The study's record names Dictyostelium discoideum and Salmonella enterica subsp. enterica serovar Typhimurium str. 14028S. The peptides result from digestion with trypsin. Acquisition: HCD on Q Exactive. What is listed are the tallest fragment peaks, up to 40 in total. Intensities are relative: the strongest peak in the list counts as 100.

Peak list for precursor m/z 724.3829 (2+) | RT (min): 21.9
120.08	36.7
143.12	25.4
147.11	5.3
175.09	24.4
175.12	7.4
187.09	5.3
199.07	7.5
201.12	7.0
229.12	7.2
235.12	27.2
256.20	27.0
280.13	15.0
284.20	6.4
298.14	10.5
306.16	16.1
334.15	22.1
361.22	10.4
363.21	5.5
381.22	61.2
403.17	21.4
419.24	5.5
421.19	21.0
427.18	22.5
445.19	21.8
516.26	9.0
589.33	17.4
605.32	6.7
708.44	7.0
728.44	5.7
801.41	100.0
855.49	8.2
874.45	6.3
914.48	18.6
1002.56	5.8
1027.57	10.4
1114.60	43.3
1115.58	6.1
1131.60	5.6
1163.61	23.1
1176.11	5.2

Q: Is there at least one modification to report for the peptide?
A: No reportable modification.

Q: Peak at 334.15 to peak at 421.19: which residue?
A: With a residue mass of 87.03, serine (S) matches the gap of 87.04.

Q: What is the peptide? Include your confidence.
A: FWSLIPDIDSVR
Estimated probability: 99%

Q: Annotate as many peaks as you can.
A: 120.08 [imm F], 175.12 [y1], 201.12 [internal SL], 229.12 [internal DI], 306.16 [a2], 334.15 [b2], 361.22 [y3], 403.17 [b3-H2O], 421.19 [b3], 516.26 [b4-H2O], 589.33 [y5], 801.41 [y7], 914.48 [y8], 1027.57 [y9], 1114.60 [y10]

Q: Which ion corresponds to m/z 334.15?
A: That peak, m/z 334.15, is b2: the first 2 residues (FW), charge 1+.

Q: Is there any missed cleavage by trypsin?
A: Zero missed sites.